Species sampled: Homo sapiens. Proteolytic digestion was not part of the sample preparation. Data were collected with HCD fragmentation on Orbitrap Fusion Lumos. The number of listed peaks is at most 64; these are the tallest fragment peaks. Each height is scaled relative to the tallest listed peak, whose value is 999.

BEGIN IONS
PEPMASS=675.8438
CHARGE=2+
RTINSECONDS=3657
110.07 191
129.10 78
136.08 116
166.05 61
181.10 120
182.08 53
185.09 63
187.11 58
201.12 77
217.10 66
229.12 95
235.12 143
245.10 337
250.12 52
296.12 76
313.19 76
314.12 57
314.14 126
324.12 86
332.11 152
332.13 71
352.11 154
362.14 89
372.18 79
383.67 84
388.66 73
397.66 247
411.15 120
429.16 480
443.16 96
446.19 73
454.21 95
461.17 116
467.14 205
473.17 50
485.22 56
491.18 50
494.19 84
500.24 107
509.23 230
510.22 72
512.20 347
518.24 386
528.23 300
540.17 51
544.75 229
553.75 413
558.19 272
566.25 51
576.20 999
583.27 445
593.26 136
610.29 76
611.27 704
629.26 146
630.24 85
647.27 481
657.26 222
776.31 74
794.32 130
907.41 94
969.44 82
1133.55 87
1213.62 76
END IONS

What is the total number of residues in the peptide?
Number of residues: 12.

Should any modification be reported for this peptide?
The answer is no.

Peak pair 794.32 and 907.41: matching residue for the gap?
The peaks are 113.09 apart, matching leucine or isoleucine (L/I) with residue mass 113.08.

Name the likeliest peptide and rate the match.
  HPDYGSHIQALL (high)

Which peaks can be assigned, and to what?
| m/z | ion |
|---|---|
| 110.07 | imm. H |
| 136.08 | imm. Y |
| 235.12 | b2 |
| 313.19 | int IQA |
| 388.66 | b7-H2O²⁺ |
| 397.66 | b7²⁺ |
| 454.21 | b8²⁺ |
| 509.23 | b9-H2O²⁺ |
| 518.24 | b9²⁺ |
| 544.75 | b10-H2O²⁺ |
| 553.75 | b10²⁺ |
| 610.29 | b11²⁺ |
| 657.26 | b6 |
| 776.31 | b7-H2O |
| 794.32 | b7 |
| 907.41 | b8 |
| 1213.62 | y11 |

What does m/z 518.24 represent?
mz=518.24; ion=b9²⁺; description=the first 9 residues (HPDYGSHIQ), charge 2+

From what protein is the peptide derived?
Catalase (CAT, P04040), residues 486 to 497.

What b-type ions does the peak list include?
b2, b6, b7, b8, b9, b10 and b11.

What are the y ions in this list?
y11.